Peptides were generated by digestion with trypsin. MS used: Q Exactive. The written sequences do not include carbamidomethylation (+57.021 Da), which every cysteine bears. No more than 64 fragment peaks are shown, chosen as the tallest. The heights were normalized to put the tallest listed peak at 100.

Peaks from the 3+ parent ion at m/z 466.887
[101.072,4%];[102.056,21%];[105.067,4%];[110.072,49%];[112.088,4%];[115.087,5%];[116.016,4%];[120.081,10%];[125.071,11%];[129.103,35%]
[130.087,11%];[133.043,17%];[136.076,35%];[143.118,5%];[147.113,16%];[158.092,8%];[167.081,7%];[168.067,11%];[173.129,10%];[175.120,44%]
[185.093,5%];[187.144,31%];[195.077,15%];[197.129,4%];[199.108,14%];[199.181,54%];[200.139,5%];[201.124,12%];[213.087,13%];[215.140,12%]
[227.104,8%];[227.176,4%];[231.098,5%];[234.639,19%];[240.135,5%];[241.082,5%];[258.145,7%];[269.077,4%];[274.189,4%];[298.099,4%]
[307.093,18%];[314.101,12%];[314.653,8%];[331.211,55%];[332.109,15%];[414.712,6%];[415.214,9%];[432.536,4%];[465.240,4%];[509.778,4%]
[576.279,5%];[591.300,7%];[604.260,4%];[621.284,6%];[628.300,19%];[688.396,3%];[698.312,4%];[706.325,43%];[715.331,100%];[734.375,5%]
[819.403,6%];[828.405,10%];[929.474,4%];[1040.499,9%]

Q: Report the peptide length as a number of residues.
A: 12 residues.

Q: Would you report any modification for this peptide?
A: No, none.

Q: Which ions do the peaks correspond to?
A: 175.120 [y_1] | 274.189 [y_2] | 331.211 [y_3] | 234.639 [y_4++] | 628.300 [y_5] | 314.653 [y_5++] | 715.331 [y_6] | 414.712 [y_7++] | 929.474 [y_8] | 465.240 [y_8++] | 158.092 [y_1-NH3] | 698.312 [y_6-NH3] | 1040.499 [y_9-H2O] | 195.077 [b_2-NH3] | 604.260 [b_11-NH3++] | 173.129 [internal LS-CO] | 187.144 [internal TL-CO] | 197.129 [internal TL-H2O] | 199.108 [internal PE-CO] | 201.124 [internal LS] | 213.087 [internal ET-H2O] | 215.140 [internal TL] | 227.104 [internal PE] | 231.098 [internal ET] | 298.099 [internal CH] | 102.056 [Imm-E] | 110.072 [Imm-H] | 112.088 [Imm-R-NH3] | 133.043 [Imm-C(cam)]

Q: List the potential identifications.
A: NPEETLSCHGVR, 0.99

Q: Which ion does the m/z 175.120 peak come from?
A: m/z 175.120, ion y_1, the last residue (R), charge 1+.